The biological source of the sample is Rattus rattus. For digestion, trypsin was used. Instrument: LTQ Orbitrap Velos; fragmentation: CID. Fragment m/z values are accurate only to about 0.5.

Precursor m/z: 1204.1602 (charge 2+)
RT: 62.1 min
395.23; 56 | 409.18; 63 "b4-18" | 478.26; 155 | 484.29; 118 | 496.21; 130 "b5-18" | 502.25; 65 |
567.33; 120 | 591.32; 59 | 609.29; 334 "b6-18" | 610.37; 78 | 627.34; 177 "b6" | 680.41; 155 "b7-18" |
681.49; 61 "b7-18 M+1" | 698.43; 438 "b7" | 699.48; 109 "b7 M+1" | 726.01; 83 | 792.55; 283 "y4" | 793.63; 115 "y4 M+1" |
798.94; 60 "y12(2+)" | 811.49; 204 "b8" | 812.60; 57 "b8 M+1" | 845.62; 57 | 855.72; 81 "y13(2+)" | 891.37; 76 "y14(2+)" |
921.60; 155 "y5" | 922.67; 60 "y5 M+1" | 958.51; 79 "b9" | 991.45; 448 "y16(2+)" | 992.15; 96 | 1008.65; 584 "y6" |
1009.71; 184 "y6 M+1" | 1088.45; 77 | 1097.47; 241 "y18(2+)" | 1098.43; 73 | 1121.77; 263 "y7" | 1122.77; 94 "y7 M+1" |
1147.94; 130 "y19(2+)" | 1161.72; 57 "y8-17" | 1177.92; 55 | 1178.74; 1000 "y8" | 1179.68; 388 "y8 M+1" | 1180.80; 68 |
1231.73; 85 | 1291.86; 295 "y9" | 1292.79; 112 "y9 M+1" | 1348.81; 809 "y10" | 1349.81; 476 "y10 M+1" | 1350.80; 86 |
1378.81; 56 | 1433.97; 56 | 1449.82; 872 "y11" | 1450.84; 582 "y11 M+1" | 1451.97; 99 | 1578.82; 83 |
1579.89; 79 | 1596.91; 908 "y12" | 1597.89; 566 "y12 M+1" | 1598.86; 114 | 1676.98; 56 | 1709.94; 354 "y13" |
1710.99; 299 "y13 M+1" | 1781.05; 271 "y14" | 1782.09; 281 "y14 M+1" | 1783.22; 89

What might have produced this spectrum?
(+42.01)-ATPDSLALFTGLGLSENK(+304.21)AR, very strong, 99%

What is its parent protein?
Glutamine--tRNA ligase (Qars1, Q66H61, Rattus norvegicus), residues 2 to 21.

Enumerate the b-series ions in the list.
b6, b7, b8 and b9.

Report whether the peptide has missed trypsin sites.
1 missed: after K18.

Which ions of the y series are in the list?
y4, y5, y6, y7, y8, y9, y10, y11, y12, y13, y14, y16, y18 and y19.